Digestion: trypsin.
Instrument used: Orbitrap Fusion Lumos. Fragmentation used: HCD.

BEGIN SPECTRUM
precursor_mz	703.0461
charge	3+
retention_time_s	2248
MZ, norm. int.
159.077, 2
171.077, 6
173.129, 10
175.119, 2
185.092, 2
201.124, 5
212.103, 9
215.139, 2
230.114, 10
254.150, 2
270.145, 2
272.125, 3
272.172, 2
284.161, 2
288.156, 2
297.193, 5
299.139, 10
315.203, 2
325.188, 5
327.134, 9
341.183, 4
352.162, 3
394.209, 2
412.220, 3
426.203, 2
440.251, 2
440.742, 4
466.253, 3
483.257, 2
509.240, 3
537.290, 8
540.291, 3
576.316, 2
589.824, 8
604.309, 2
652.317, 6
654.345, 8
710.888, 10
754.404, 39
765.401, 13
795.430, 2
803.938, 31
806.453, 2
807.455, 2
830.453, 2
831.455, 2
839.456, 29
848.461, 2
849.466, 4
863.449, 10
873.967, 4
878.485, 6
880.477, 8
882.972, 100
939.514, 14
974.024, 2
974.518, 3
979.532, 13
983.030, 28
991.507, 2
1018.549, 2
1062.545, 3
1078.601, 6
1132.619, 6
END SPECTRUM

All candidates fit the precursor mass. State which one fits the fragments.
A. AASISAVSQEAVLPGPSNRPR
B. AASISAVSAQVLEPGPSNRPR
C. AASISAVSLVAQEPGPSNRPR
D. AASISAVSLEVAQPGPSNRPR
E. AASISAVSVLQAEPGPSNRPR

The answer is D.

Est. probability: 99%
Fragment matches: {"159.08": "internal AS", "173.13": "internal SI-CO", "175.12": "y(1)+", "185.09": "internal PS", "201.12": "internal SI", "212.10": "b(3)-H2O+", "230.11": "b(3)+", "270.15": "internal SIS-H2O", "272.17": "y(2)+", "288.16": "internal SIS", "325.19": "b(4)-H2O+", "412.22": "b(5)-H2O+", "440.74": "y(8)++", "483.26": "b(6)-H2O+", "540.29": "y(10)++", "589.82": "y(11)++", "654.35": "y(12)++", "710.89": "y(13)++", "754.40": "y(14)++", "795.43": "y(15)-NH3++", "803.94": "y(15)++", "830.45": "y(16)-H2O++", "839.46": "y(16)++", "863.45": "y(8)-NH3+", "873.97": "y(17)-H2O++", "880.48": "y(8)+", "882.97": "y(17)++", "939.51": "y(18)++", "974.02": "y(19)-H2O++", "974.52": "y(19)-NH3++", "983.03": "y(19)++", "991.51": "y(9)-NH3+", "1018.55": "y(20)++", "1062.55": "y(10)-NH3+"}